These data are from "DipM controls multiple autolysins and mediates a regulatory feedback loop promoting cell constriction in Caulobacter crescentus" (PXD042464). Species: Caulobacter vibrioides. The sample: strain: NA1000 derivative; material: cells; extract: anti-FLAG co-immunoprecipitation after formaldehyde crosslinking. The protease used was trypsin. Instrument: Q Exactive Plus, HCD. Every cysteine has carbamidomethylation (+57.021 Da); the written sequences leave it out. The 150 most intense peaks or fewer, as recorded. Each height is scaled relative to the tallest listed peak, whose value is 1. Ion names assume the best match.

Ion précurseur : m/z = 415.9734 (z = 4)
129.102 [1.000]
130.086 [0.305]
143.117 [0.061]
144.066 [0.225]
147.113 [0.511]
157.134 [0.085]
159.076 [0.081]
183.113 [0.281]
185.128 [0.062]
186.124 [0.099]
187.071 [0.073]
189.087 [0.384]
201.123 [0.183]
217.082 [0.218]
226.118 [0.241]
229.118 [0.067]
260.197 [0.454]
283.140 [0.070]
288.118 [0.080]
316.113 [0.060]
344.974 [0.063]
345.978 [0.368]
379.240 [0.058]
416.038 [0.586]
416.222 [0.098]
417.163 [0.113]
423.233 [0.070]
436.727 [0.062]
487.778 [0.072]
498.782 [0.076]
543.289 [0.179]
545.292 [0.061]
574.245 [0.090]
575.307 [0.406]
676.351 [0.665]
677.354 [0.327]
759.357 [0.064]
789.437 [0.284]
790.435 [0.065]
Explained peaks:
| m/z | ion |
|---|---|
| 147.113 | y1 |
| 260.197 | y2 |
| 575.307 | y5 |
| 676.351 | y6 |
| 789.437 | y7 |
| 487.778 | y9²⁺ |
| 545.292 | y10²⁺ |
| 229.118 | b2 |
| 436.727 | b8²⁺ |
| 129.102 | y1-H2O |
| 130.086 | y1-NH3 |
| 201.123 | a2 |
| 159.076 | int(TG) |
| 186.124 | int(GK) |
| 187.071 | int(GE) |
| 189.087 | int(DT-CO) |
| 217.082 | int(DT) |
| 288.118 | int(TGE) |
| 316.113 | int(GEE) |
| 417.163 | int(TGEE) |
| 677.354 | y6 isotope |
| 790.435 | y7 isotope |
Leading candidate: LDTNKDGKITGEELK - 99%
Modifications: none | Calculated mass: 1659.8679 Da | Precursor error: -2.1 ppm | Intensity explained: 68% | Bond coverage: 8 of 14 | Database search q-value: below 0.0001 | Organism: Caulobacter vibrioides | Observed mass: 1659.864 Da | Residues the ladder does not order: L1-D2, T3-K5, G7-K8, G11-E13